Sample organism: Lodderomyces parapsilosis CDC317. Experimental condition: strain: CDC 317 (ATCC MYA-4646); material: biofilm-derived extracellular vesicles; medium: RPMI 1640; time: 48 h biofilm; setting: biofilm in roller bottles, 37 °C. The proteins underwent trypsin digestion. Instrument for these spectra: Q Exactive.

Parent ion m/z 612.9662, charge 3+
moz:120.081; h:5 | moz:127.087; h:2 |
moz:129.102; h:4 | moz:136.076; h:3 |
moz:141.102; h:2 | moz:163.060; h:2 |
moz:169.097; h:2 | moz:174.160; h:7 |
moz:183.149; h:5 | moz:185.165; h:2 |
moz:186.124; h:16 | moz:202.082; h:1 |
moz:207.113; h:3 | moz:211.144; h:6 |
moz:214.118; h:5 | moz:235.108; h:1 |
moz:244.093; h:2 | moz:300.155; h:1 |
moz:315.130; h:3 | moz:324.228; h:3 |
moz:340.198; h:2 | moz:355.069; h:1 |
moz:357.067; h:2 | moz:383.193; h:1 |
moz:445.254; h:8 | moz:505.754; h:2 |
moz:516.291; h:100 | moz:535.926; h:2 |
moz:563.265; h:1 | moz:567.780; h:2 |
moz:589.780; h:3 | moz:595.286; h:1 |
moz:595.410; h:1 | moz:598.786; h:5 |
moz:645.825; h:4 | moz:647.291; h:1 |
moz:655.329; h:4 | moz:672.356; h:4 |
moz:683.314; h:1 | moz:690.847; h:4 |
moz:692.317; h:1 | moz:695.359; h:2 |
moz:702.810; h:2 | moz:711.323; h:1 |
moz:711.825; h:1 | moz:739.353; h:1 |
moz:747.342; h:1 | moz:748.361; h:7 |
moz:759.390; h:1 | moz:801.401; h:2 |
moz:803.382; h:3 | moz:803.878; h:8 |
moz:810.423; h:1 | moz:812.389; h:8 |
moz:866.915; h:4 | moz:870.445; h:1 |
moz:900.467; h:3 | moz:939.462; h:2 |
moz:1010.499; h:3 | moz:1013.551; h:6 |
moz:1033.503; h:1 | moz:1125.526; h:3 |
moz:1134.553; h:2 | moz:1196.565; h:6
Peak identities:
mz,ion
340.198,y3
810.423,y7
939.462,y8
1010.499,y9
505.754,y9++
1125.526,y10
563.265,y10++
1196.565,y11
598.786,y11++
655.329,y12++
690.847,y13++
748.361,y14++
812.389,y15++
214.118,b2
589.780,y11-H2O++
739.353,y14-H2O++
803.382,y15-H2O++
803.878,y15-NH3++
186.124,a2
300.155,internal DAI
315.130,internal QDA
Peptide call: NVQDAIADAEQRGEHAL
Chance of being right: 0.99
Molecular formula: C75H121N25O29 | Calculated mass: 1835.8762 Da | Backbone bonds with an ion: 10 of 16 | Organism: Homo sapiens | Neutral mass: 1835.877 Da | Residues whose order the peaks leave open: N1-V2, Q11-E14, H15-L17